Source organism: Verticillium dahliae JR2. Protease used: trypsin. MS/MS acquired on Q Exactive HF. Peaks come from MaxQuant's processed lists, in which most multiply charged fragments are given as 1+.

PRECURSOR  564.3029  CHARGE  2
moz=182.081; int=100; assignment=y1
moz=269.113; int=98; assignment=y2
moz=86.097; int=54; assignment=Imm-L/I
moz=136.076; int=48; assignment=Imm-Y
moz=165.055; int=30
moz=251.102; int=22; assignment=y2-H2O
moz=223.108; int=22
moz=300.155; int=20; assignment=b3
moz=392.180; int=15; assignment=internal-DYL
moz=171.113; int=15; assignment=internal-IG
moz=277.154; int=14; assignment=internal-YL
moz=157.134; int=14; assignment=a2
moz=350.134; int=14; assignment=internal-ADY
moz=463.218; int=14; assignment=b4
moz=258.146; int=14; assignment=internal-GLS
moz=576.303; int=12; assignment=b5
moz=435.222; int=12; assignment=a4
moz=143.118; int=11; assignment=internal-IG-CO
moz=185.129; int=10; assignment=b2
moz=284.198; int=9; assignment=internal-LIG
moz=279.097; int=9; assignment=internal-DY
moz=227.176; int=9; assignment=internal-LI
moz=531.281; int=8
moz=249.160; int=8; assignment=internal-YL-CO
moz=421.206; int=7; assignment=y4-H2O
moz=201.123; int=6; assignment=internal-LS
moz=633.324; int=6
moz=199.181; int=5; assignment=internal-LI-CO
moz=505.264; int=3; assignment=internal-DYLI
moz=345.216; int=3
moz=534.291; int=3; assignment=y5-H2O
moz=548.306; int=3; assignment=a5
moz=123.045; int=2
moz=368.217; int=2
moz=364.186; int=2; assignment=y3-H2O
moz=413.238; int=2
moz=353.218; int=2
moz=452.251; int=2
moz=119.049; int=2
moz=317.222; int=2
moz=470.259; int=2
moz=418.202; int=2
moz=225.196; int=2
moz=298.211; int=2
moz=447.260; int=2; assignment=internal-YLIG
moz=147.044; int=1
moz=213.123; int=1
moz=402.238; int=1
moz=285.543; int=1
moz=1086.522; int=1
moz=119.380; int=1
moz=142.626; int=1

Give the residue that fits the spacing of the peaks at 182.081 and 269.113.
The gap is 87.032, which matches serine (S), residue mass 87.032.

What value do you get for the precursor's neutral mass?
1126.591 Da, i.e. (m/z − 1.00728) × 2.

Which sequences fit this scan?
LADYLIGLSY [99%]

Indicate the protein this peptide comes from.
Profilin (BJF96_g202, A0A444S5Q3), residues 122 to 131.

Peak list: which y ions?
y1 and y2.

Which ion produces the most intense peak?
The m/z 182.081 peak is y1, meaning the last residue (Y), charge 1+.